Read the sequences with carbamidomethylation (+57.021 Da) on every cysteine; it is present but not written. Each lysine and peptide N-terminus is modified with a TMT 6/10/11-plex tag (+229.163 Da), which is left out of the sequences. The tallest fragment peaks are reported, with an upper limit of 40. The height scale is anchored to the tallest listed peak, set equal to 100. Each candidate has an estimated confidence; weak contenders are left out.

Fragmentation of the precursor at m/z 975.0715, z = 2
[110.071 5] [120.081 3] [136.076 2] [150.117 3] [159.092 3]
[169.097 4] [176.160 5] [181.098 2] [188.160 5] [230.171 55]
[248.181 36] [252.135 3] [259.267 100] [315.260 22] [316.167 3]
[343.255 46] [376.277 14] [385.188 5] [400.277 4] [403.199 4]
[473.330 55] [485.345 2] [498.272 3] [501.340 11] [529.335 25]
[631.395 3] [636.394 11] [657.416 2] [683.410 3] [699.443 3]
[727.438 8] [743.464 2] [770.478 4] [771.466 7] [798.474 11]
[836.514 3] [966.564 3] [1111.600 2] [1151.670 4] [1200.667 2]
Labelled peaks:
376.277  y1
473.330  y2
636.394  y3
836.514  y5
1151.670  y8
343.255  b1
529.335  b2
727.438  b4
798.474  b5
966.564  b7
1200.667  b9
315.260  a1
501.340  a2
699.443  a4
770.478  a5
169.097  int(AP)
316.167  int(PAF)
385.188  int(WPT)
403.199  int(PAFS)
120.081  immonium F
136.076  immonium Y
159.092  immonium W
230.171  cleaved tag
ID: LWPTAPAFSLYPK (confidence 99%)
Elemental formula: C91[13C]8H147N17[15N]2O21; Precursor error: +2.9 ppm; Species: Bacillus subtilis; Neutral mass: 1948.128 Da

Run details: Material from Bacillus subtilis PY79 was analysed. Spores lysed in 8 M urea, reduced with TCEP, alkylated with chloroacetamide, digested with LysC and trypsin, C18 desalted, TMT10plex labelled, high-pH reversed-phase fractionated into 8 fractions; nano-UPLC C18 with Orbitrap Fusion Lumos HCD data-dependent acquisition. The protease used was trypsin.